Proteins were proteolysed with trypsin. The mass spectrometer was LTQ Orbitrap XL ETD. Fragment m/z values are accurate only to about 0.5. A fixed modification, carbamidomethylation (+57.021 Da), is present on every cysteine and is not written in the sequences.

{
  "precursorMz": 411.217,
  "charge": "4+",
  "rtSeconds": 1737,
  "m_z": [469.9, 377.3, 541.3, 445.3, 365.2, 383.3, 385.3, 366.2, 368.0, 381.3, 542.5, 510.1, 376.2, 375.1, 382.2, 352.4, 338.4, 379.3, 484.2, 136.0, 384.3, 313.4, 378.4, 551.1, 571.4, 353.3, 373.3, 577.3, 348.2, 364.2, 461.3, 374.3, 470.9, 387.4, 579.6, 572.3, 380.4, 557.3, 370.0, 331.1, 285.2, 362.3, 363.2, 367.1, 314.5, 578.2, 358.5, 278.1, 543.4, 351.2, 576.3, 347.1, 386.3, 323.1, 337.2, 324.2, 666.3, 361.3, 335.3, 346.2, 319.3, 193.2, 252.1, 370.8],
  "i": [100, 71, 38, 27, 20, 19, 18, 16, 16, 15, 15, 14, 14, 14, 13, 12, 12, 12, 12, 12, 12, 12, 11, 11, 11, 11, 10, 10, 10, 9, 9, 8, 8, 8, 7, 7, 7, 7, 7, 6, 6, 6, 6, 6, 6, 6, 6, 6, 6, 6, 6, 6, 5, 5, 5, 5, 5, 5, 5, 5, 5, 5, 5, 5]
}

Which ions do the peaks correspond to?
557.3 (y5+), 377.3 (y7++ +PV), 469.9 (y9++ +NA), 385.3 (b3+ +RVE), 484.2 (b4+ +V), 541.3 (b5+ +G), 445.3 (b8++ +YNA), 136.0 (imm(Y)), 386.3 (b3+ 13C), 542.5 (b5+ 13C)

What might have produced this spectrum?
* RVEVGYNAPVSHSAR (prob. 0.95)

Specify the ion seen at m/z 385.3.
m/z 385.3 represents b3+, namely the first 3 residues (RVE), charge 1+.